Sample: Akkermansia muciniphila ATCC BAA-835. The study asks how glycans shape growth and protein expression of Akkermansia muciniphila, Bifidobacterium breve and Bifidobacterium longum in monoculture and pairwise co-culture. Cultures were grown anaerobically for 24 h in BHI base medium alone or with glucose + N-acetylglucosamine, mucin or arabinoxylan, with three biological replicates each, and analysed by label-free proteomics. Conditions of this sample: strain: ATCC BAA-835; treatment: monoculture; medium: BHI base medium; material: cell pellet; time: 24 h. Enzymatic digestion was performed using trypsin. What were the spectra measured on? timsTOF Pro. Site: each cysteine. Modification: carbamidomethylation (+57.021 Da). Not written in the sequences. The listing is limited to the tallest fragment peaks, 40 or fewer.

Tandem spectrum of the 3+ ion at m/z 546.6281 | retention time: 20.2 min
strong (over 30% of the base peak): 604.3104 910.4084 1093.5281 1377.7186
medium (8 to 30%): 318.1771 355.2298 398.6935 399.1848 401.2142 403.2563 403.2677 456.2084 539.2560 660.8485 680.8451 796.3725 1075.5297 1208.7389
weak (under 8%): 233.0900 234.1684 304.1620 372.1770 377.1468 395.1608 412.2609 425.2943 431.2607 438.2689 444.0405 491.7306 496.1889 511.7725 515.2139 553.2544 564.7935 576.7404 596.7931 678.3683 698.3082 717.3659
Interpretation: FLGLLALNSGNHPER [confident]
Modifications: none; Formula: C73H116N22O21; Calculated mass: 1636.8685 Da; Explained intensity: 56%; Cleavages seen: 7 of 14; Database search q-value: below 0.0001; Species: Akkermansia muciniphila; Order not shown by the fragments: F1-L2, L5-L7, S9-H12, E14-R15
Matched peaks: 1377.7186 -> y13, 604.3104 -> y11²⁺, 910.4084 -> y8, 401.2142 -> y3, 796.3725 -> y7, 355.2298 -> int. GLLA, 403.2677 -> a4, 680.8451 -> y13-NH3²⁺, 398.6935 -> y7²⁺, 318.1771 -> b3, 660.8485 -> y12²⁺, 539.2560 -> y10-NH3²⁺, 304.1620 -> y2, 431.2607 -> b4